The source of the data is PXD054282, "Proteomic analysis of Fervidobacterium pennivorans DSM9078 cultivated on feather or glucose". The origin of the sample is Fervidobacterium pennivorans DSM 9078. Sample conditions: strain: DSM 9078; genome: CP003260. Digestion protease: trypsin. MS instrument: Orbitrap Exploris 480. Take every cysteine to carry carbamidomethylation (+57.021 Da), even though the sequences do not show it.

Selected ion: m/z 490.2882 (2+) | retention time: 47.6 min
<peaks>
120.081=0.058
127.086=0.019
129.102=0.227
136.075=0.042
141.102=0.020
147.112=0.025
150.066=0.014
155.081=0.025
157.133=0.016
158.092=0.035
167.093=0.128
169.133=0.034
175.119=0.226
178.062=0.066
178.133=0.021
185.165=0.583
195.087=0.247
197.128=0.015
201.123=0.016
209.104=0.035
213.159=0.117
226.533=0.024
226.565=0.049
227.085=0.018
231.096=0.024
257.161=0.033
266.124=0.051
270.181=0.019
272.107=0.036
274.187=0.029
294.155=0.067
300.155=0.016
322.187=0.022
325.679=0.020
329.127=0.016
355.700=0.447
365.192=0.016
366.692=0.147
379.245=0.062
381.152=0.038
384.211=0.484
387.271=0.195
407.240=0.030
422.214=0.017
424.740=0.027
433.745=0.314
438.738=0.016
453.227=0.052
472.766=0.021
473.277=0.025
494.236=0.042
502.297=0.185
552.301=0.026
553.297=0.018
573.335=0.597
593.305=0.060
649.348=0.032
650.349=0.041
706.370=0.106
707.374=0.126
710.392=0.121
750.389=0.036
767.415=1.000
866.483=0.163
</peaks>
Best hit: IVGHADIVR
ID confidence: 99%
Mods: none
Molecular formula: C43H74N14O12
Calculated mass: 978.5611 Da
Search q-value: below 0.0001
Species: Fervidobacterium pennivorans
Stretches of unproven order: none
Fragment matches: 158.092 is y1-NH3; 167.093 is int GH-CO; 175.119 is y1; 185.165 is a2; 195.087 is int GH; 209.104 is int HA; 213.159 is b2; 257.161 is y2-NH3; 266.124 is int GHA; 270.181 is b3; 274.187 is y2; 294.155 is int VGH; 300.155 is int ADI; 355.700 is y6²⁺; 365.192 is int VGHA; 379.245 is a4; 381.152 is int GHAD; 384.211 is y7²⁺; 387.271 is y3; 407.240 is b4; 424.740 is y8-H2O²⁺; 433.745 is y8²⁺; 502.297 is y4; 573.335 is y5; 593.305 is b6; 710.392 is y6; 750.389 is y7-NH3; 767.415 is y7; 866.483 is y8